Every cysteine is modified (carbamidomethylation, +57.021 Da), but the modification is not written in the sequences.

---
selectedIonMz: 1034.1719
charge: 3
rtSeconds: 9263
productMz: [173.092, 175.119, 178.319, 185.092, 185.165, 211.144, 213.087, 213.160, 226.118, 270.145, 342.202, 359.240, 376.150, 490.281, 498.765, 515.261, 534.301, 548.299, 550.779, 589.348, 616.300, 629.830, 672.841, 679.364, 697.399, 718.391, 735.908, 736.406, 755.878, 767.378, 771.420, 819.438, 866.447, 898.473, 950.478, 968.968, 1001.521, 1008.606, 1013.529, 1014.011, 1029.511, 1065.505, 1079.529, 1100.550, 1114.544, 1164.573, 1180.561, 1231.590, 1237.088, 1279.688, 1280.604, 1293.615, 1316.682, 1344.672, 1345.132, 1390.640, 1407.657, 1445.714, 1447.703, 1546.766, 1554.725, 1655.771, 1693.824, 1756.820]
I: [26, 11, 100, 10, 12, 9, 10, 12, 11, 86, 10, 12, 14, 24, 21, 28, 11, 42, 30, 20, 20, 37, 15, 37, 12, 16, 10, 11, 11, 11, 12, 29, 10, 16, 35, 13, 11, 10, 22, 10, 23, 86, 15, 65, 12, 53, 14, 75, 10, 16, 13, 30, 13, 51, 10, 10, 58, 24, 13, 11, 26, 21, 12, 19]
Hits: {"RLVEAQSNMAMLTTFNEVDMTEVMALR": 0.99}
Calculated mass: 3099.4861 Da | Precursor mass error: +2.5 ppm | Matched intensity: 59% | Bonds covered: 19 of 26 | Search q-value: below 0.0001
Identified fragments:
175.12  y1
185.17  internal LV-CO
213.16  internal LV
342.20  internal LVE
359.24  y3
490.28  y4
515.26  b9++
550.78  b10++
589.35  y5
616.30  b11++
672.84  b12++
697.40  b6
718.39  y6
819.44  y7
898.47  b8
950.48  y8
968.97  b17++
1001.52  a9
1029.51  b9
1065.51  y9
1100.55  b10
1164.57  y10
1231.59  b11
1293.62  y11
1316.68  a12
1344.67  b12
1390.64  y12-NH3
1407.66  y12
1445.71  b13
1546.77  b14
1554.73  y13
1655.77  y14
1693.82  b15
1756.82  y15

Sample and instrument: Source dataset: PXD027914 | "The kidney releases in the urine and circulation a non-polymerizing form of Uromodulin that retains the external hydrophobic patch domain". Sample details: organism: Homo sapiens; method: Orbitrap Fusion Lumos, trypsin digest, EThcD. The protease here was trypsin. Fragmentation used: HCD.